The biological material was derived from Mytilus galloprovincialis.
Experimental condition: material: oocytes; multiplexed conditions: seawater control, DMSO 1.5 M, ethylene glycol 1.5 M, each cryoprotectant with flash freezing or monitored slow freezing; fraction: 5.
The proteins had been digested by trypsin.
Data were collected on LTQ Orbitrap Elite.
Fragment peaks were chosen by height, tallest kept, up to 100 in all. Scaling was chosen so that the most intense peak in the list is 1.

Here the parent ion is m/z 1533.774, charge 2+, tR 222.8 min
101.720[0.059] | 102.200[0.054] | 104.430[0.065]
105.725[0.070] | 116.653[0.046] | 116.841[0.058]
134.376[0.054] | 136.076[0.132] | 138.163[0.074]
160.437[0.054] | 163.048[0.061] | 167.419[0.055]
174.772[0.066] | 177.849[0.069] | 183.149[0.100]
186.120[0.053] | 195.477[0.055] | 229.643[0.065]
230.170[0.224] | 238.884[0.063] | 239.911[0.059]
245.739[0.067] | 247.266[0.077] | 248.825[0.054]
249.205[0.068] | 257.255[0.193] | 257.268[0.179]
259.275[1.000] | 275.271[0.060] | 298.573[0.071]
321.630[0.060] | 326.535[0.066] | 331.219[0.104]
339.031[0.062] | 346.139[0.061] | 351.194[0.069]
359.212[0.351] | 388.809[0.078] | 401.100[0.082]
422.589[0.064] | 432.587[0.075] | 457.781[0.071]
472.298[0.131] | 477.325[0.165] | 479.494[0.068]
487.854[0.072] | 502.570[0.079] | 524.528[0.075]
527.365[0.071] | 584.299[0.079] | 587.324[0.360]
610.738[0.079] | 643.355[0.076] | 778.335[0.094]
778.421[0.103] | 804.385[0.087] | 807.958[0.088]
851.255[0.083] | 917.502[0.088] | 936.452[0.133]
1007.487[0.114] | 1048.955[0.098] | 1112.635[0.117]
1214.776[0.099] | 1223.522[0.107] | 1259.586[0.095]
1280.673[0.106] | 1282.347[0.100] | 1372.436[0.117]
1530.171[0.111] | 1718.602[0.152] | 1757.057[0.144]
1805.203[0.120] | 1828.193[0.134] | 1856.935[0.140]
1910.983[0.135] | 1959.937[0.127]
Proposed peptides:
1. (+229.16)-EIN(+0.98)GYEAYLYEPLLDQFWDTK(+229.16): 0.70
Precursor neutral mass: 3065.533 Da
Ions assigned:
m/z 477.325: y(2)
m/z 359.212: b(1)
m/z 472.298: b(2)
m/z 587.324: b(3)
m/z 936.452: b(6)
m/z 1007.487: b(7)
m/z 331.219: a(1)
m/z 136.076: Imm-Y
m/z 230.170: cleaved tag